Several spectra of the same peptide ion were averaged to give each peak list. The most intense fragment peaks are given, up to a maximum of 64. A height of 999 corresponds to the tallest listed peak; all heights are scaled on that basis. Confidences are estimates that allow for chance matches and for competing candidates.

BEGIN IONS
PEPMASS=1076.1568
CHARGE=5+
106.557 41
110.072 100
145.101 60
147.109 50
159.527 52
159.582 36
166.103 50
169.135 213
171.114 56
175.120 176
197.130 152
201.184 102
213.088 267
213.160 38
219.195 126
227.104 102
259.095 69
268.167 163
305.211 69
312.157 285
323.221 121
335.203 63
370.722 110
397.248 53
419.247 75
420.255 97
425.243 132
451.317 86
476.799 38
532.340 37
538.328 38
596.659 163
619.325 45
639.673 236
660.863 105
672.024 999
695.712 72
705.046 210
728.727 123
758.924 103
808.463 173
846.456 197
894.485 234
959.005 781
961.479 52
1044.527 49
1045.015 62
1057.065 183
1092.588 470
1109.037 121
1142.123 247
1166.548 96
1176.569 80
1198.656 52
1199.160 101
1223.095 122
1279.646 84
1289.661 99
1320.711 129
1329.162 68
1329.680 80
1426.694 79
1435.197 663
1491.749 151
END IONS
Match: (itraq8)-GLGHAVLC(cam)AHPVVGDEPVAVILPDVILDEYESDLSQDNLAEMIRRF
Certainty: 0.90
Also possible: none found
Cleavages seen: 15 of 45; Protein's organism: Escherichia coli
Ion assignments: 110.07 Imm-H, 169.14 int. PV-CO, 171.11 int. LG, 197.13 int. PV, 213.09 int. PD, 213.16 int. VL, 227.10 int. EP, 268.17 int. PVA, 305.21 whole tag, 312.16 int. PDV, 335.20 b4^2+, 370.72 b5^2+, 420.26 b6^2+, 425.24 int. LPDV, 476.80 b7^2+, 532.34 b3, 538.33 int. PDVIL, 596.66 b15^3+, 639.67 b16^3+, 660.86 b10^2+, 672.02 b17^3+, 705.05 b18^3+, 728.73 b19^3+, 758.92 b12^2+, 808.46 b13^2+, 894.49 b15^2+, 959.01 b16^2+, 1057.07 b18^2+, 1092.59 b19^2+, 1142.12 b20^2+, 1198.66 b21^2+, 1199.16 b21^2+ 13C, 1320.71 b10

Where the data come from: Species: Escherichia coli. These are HCD spectra.